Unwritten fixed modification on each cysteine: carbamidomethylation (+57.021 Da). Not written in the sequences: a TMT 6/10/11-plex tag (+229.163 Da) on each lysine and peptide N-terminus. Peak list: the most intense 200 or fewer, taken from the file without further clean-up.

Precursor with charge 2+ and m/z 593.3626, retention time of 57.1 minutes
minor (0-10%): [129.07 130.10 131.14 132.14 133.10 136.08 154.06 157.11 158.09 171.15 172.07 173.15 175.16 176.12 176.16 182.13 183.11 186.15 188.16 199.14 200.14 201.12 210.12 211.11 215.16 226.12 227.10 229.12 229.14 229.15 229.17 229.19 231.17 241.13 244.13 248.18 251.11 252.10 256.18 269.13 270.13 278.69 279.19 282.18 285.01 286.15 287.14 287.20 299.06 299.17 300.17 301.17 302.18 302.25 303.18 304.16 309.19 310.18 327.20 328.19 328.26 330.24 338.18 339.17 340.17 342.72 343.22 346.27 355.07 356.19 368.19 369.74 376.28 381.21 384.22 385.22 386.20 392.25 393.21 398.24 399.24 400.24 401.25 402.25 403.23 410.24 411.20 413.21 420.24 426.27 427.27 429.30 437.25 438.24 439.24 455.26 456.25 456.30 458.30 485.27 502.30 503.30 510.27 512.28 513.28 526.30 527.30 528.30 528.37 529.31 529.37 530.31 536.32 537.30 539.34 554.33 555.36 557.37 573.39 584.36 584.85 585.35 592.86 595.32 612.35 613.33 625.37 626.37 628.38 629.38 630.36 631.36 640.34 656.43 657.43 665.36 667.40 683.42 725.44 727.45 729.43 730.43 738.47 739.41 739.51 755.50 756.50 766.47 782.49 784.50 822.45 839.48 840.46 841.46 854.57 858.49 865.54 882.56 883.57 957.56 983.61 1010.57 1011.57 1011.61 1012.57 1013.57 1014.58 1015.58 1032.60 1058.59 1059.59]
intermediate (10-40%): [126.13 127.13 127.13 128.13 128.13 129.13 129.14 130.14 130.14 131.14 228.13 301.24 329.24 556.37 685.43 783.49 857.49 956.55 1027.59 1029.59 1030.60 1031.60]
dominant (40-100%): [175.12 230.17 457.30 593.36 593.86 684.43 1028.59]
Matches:
1) VQVQVVER (near certain, 99%)
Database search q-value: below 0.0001
Species: Mus musculus
Order not fixed by the main ion series: none
Fragment ions: reporter (126.13); reporter (127.13); reporter (127.13); reporter (128.13); reporter (128.13); reporter (129.13); reporter (129.14); reporter (130.14); reporter (130.14); reporter (131.14); reporter (131.14); reporter isotope (132.14); y1-H2O+ (157.11); y1-NH3+ (158.09); int VV-CO (171.15); y1+ (175.12); y1+ isotope (176.12); int VV (199.14); int QV-CO (200.14); int VE-CO (201.12); int VE-H2O (211.11); int QV (228.13); int VE (229.12); int QV isotope (229.14); intact tag (230.17); intact tag isotope (231.17); y2-H2O+ (286.15); y2-NH3+ (287.14); a1+ (301.24); a1+ isotope (302.25); y2+ (304.16); int VVE-H2O (310.18); int VQV (327.20); int VVE (328.19); b1+ (329.24); b1+ isotope (330.24); int QVQ (356.19); y3-H2O+ (385.22); y3-NH3+ (386.20); y3+ (403.23); y7-H2O++ (420.24); int VQVV (426.27); a2+ (429.30); int QVQV (455.26); int QVVE (456.25); b2+ (457.30); b2+ isotope (458.30); y4-NH3+ (485.27); y4+ (502.30); y4+ isotope (503.30); a3+ (528.37); a3+ isotope (529.37); b3-NH3+ (539.34); b3+ (556.37); b3+ isotope (557.37); precursor-H2O++ (584.36); precursor-NH3++ (584.85); precursor-NH3++ isotope (585.35); precursor++ (593.36); precursor++ isotope (593.86); y5-H2O+ (612.35); y5-NH3+ (613.33); y5+ (630.36); y5+ isotope (631.36); a4+ (656.43); a4+ isotope (657.43); b4-NH3+ (667.40); b4+ (684.43); b4+ isotope (685.43); y6+ (729.43); y6+ isotope (730.43); a5+ (755.50); a5+ isotope (756.50); b5-NH3+ (766.47); b5+ (783.49); b5+ isotope (784.50); y7-H2O+ (839.48); y7-NH3+ (840.46); y7-NH3+ isotope (841.46); a6+ (854.57); y7+ (857.49); y7+ isotope (858.49); b6-NH3+ (865.54); b6+ (882.56); b6+ isotope (883.57); a7+ (983.61); b7+ (1011.61)

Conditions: This sample is of Mus musculus origin. Sample conditions: material: spinal cord, Triton X-100 insoluble fraction; extract: 0.5% Triton X-100 insoluble fraction. Digest: trypsin. Data acquired on Orbitrap Fusion Lumos.